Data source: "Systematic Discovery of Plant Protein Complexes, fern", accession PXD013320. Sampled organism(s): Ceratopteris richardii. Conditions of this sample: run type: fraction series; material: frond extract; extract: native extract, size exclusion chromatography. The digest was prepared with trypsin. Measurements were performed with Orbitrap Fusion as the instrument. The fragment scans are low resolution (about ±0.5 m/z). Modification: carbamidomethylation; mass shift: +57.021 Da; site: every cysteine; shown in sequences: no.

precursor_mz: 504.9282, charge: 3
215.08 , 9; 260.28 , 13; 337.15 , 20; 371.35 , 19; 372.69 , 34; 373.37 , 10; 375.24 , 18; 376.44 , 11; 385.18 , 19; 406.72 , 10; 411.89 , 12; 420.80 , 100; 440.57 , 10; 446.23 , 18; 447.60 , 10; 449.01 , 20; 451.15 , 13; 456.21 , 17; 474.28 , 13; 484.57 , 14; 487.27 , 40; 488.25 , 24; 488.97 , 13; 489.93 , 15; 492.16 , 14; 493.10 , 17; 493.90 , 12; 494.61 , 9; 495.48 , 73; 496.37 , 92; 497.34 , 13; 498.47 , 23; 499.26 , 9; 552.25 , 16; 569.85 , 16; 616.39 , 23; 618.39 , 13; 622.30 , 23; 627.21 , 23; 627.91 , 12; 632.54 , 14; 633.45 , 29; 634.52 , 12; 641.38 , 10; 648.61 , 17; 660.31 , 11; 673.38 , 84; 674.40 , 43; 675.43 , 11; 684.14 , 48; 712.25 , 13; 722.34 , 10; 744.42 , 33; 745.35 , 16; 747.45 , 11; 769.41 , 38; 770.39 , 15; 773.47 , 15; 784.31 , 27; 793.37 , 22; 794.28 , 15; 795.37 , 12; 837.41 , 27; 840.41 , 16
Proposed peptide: KYGDTGFAGQLDIK
Assignment confidence: almost certain, 99%
Monoisotopic mass: 1511.7620 Da
Mass error: +0.5 ppm
Protein: glutamate synthase (ferredoxin) (KP509_38G027700, A0A8T2Q2J3)
Protein positions: 1385-1398
Labelled peaks: 260.28 y2 | 375.24 y3 | 616.39 y5 | 673.38 y6 | 744.42 y7 | 372.69 y7 2+ | 622.30 b6 | 769.41 b7 | 385.18 b7 2+ | 840.41 b8 | 420.80 b8 2+ | 569.85 b11 2+ | 627.21 b12 2+ | 684.14 b13 2+ | 446.23 y8 2+ or b4-H2O | 674.40 y6 13C | 745.35 y7 13C | 770.39 b7 13C